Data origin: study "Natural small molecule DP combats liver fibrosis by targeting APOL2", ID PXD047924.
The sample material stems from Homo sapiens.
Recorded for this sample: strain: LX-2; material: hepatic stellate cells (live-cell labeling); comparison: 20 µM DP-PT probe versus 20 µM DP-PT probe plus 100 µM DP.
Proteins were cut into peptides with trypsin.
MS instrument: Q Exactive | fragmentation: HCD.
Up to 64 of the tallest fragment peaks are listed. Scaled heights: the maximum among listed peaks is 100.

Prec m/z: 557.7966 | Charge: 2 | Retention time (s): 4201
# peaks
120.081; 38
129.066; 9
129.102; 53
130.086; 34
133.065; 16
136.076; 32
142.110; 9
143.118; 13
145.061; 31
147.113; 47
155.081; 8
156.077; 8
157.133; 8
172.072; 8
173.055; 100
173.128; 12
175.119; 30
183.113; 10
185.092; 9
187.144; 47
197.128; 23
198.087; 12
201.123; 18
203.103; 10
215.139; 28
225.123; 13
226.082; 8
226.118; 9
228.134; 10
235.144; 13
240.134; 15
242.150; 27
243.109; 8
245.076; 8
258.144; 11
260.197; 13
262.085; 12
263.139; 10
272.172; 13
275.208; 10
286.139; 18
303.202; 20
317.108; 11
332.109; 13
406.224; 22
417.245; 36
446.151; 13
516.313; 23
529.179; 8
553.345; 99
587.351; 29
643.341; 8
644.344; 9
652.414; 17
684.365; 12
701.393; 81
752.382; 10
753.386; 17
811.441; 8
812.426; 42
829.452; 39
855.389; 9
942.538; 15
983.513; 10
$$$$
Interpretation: [+43.0058]-EIQNAVNGVK [90%]
Mods: carbamylation on the N-terminus | Elemental formula: C46H79N15O17 | Monoisotopic mass: 1113.5778 Da | Share of listed intensity explained: 43% | Cleavages seen: 8 of 9 | Taxon: Homo sapiens | Precursor neutral mass: 1113.579 Da | Order taken from the database: G8-V9
Peak assignments: y1-H2O+ at 129.102, y1-NH3+ at 130.086, a1+ at 145.061, y1+ at 147.113, b1+ at 173.055, a2+ at 258.144, b2+ at 286.139, y3+ at 303.202, y4+ at 417.245, y5+ at 516.313, y6+ at 587.351, y7-NH3+ at 684.365, y7+ at 701.393, y8-NH3+ at 812.426, y8+ at 829.452, y9+ at 942.538